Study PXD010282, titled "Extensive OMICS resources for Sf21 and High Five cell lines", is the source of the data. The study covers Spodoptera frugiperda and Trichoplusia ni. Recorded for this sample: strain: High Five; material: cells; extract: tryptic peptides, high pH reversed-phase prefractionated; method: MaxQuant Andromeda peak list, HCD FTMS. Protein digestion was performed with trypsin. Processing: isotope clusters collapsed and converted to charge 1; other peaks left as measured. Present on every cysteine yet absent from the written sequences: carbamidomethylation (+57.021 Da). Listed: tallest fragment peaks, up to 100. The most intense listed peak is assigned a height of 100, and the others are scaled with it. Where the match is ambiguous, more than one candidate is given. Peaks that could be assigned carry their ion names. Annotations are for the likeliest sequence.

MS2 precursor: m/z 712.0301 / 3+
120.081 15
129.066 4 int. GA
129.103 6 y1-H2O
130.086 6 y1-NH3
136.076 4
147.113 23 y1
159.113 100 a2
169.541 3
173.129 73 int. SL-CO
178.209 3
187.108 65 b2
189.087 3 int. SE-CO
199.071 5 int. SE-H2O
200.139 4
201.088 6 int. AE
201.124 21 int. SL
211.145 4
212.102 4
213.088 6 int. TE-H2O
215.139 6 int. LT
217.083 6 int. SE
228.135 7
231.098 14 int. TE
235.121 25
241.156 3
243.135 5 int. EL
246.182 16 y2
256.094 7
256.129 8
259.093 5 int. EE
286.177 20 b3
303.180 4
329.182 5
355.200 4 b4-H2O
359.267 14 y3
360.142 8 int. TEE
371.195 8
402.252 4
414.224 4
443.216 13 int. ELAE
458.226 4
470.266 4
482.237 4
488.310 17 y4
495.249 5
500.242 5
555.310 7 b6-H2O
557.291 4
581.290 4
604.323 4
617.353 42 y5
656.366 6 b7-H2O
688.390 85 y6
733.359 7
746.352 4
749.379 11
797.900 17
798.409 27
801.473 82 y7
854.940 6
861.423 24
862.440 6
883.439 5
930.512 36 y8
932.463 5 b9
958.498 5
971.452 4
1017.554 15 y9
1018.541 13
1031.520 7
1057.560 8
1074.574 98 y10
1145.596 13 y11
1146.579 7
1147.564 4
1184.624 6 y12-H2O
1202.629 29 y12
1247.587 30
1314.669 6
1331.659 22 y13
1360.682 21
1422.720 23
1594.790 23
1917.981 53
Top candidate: SVVSSLTEEGAGSELAEELVK [very strong]
Elemental formula: C90H152N22O37
Error: -0.2 ppm
Share of listed intensity explained: 66%
Cleavages seen: 15 of 20
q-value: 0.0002